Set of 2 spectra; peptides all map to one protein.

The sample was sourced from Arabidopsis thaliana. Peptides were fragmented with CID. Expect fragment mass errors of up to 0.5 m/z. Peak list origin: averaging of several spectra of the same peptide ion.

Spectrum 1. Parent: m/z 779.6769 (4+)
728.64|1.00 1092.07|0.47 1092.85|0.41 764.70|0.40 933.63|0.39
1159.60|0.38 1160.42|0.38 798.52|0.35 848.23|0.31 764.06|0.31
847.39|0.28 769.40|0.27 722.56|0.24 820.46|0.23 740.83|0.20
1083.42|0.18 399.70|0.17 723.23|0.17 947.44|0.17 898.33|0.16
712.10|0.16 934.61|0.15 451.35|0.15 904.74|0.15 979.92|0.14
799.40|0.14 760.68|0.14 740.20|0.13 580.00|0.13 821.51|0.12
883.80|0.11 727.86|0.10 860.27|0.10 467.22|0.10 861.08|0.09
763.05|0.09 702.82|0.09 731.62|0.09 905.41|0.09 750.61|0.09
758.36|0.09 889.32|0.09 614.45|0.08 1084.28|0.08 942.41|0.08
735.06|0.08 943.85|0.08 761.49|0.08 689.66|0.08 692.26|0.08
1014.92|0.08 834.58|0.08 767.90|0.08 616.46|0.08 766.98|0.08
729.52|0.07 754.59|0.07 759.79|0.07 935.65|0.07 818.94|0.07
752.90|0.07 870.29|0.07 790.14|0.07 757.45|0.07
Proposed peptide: [iTRAQ8plex]-VVIFGLPGAYTGVC[Carbamidomethyl]SQQHVPSYK[iTRAQ8plex]
ID confidence: 99%
Ion assignments:
| m/z | ion |
|---|---|
| 728.64 | y17+++ |
| 1092.07 | y17++ |
| 933.63 | b6+ |
| 1159.60 | b19++ |
| 798.52 | y4+ |
| 847.39 | y12++ |
| 769.40 | y10++ |
| 820.46 | b5+ |
| 740.83 | b12++ |
| 898.33 | y13++ |
| 712.10 | b11++ |
| 934.61 | b6+ isotope |
| 451.35 | y1+ |
| 979.92 | y14++ |
| 799.40 | y4+ isotope |
| 821.51 | b5+ isotope |
| 731.62 | b12-H2O++ |
| 614.45 | y2+ |
| 689.66 | y9++ |
| 1014.92 | y15++ |
| 616.46 | b3+ |
| 818.94 | y11++ |
| 870.29 | b14++ |
| 790.14 | b13++ |

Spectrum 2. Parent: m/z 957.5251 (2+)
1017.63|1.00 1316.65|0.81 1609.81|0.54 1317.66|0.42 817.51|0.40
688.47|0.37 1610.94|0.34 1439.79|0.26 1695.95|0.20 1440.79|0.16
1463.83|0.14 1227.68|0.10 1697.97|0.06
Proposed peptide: [iTRAQ8plex]-AVNVEEAPSDFK[iTRAQ8plex]
ID confidence: 99%
Ion assignments:
| m/z | ion |
|---|---|
| 1017.63 | b7+ |
| 1316.65 | b10+ |
| 1317.66 | b10+ isotope |
| 817.51 | b5+ |
| 688.47 | b4+ |
| 1439.79 | y10+ |
| 1440.79 | y10+ isotope |
| 1463.83 | b11+ |

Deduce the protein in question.
Peroxiredoxin-2F, mitochondrial (PRXIIF, Q9M7T0).

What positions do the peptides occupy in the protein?
VVIFGLPGAYTGVCSQQHVPSYK (76-98), AVNVEEAPSDFK (179-190).

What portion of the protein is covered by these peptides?
35 of 201 residues covered (17%).